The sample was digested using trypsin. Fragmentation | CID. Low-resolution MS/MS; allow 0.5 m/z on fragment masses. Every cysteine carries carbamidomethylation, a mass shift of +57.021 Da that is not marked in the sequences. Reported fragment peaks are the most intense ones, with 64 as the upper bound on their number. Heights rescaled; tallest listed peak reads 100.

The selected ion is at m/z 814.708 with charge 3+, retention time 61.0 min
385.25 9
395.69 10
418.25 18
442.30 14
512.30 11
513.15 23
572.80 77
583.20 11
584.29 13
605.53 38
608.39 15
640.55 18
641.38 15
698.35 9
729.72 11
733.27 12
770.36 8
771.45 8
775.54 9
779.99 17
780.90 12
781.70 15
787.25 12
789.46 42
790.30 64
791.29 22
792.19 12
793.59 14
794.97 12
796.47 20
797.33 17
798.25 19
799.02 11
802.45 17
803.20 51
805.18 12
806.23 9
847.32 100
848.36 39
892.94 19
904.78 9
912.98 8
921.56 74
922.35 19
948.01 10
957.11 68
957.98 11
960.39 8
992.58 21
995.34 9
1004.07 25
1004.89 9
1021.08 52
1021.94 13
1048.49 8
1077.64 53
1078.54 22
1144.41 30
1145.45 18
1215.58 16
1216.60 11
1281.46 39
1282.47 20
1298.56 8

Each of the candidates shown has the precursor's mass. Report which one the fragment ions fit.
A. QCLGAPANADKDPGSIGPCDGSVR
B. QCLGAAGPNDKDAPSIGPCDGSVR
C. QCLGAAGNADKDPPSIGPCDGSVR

B; QCLGAAGPNDKDAPSIGPCDGSVR. The matched b and y ions number 12 for A, 20 for B and 17 for C.

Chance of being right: 99%
Fragment ions:
m/z 418.25: y4+
m/z 790.30: y7+
m/z 395.69: y7++
m/z 847.32: y8+
m/z 960.39: y9+
m/z 1144.41: y11+
m/z 572.80: y11++
m/z 1215.58: y12+
m/z 608.39: y12++
m/z 729.72: y14++
m/z 787.25: y15++
m/z 892.94: y17++
m/z 921.56: y18++
m/z 957.11: y19++
m/z 992.58: y20++
m/z 1021.08: y21++
m/z 1077.64: y22++
m/z 1298.56: b13+
m/z 698.35: b14++
m/z 798.25: b16++
m/z 513.15: b5-NH3+
m/z 583.20: b6-H2O+
m/z 584.29: b6-NH3+
m/z 605.53: b12-H2O++
m/z 789.46: b16-H2O++
m/z 1004.07: b20-H2O++
m/z 791.29: y7+ M+1
m/z 848.36: y8+ M+1
m/z 1145.45: y11+ M+1
m/z 1216.60: y12+ M+1